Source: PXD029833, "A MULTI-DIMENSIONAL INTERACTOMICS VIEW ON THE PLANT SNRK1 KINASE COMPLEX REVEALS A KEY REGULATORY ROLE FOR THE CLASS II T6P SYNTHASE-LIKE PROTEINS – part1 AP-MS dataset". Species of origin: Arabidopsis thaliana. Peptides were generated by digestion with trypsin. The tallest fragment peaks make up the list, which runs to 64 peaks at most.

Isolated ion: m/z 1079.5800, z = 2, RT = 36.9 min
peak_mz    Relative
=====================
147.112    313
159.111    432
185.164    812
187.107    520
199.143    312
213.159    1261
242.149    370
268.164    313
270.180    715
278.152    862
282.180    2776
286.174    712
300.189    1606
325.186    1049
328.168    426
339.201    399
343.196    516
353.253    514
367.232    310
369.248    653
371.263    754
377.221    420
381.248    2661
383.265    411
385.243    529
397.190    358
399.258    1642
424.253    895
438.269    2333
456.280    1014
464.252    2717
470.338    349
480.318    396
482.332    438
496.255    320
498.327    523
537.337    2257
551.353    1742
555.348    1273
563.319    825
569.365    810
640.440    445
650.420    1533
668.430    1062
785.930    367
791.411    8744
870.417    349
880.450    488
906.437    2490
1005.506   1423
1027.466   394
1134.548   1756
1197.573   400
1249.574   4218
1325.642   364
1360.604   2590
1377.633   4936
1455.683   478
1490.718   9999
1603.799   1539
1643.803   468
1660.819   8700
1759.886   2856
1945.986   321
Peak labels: 147.112 -> y1, 278.152 -> y2, 377.221 -> y3, 464.252 -> y4, 563.319 -> y5, 791.411 -> y7, 906.437 -> y8, 1005.506 -> y9, 1134.548 -> y10, 1249.574 -> y11, 1377.633 -> y12, 1490.718 -> y13, 1603.799 -> y14, 1660.819 -> y15, 1759.886 -> y16, 880.450 -> y16++, 1945.986 -> y18, 213.159 -> b2, 300.189 -> b3, 399.258 -> b4, 498.327 -> b5, 555.348 -> b6, 668.430 -> b7, 1360.604 -> y12-NH3, 1643.803 -> y15-NH3, 282.180 -> b3-H2O, 381.248 -> b4-H2O, 480.318 -> b5-H2O, 537.337 -> b6-H2O, 650.420 -> b7-H2O, 185.164 -> a2, 371.263 -> a4, 640.440 -> a7, 159.111 -> internal SV-CO, 187.107 -> internal SV, 199.143 -> internal VV, 242.149 -> internal LQ, 268.164 -> internal SVV-H2O, 270.180 -> internal VGI, 286.174 -> internal SVV, 328.168 -> internal PMV, 343.196 -> internal SVVG, 369.248 -> internal VVGI, 383.265 -> internal VGIL
Sequence: VLSVVGILQDEVDPMVSVMK - 99%
Monoisotopic mass: 2157.1425 Da | Precursor mass error: +1.4 ppm | Share of listed intensity explained: 86% | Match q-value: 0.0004 | Observed mass: 2157.145 Da | Order not fixed by the main ion series: V1-L2, P14-M15